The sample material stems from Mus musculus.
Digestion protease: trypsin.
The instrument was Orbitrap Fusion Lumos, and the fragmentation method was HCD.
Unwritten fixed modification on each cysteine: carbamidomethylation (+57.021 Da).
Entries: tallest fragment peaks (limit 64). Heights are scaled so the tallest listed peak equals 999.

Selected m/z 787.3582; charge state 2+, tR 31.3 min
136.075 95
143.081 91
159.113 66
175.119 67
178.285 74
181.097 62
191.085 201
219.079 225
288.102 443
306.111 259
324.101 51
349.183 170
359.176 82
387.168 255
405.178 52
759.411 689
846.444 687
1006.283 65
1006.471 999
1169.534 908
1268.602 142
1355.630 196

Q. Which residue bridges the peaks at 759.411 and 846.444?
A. Subtraction gives 87.033, which matches the residue mass of serine (S) (87.032).

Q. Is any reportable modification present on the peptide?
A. Yes, it has a diglycine remnant of ubiquitin on K10.

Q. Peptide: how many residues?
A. Its length is 13 residues.

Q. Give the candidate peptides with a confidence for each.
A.
#1 SMSVYCSPAK[GG]SSR [99%]

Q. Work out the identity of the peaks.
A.
ion	m/z
y8	1006.471
y9	1169.534
y6	759.411
y7	846.444
b3-H2O	288.102
b3	306.111
b4-H2O	387.168
b2	219.079
a2	191.085
y11	1355.630
y3	349.183
y10	1268.602
immonium Y	136.075
y1	175.119
b4	405.178
internal YC	324.101

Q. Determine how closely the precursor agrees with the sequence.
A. The error is -0.4 ppm, given a calculated m/z of 787.3585.

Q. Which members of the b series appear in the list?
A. b2, b3 and b4.

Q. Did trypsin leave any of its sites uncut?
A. Missed sites: 0.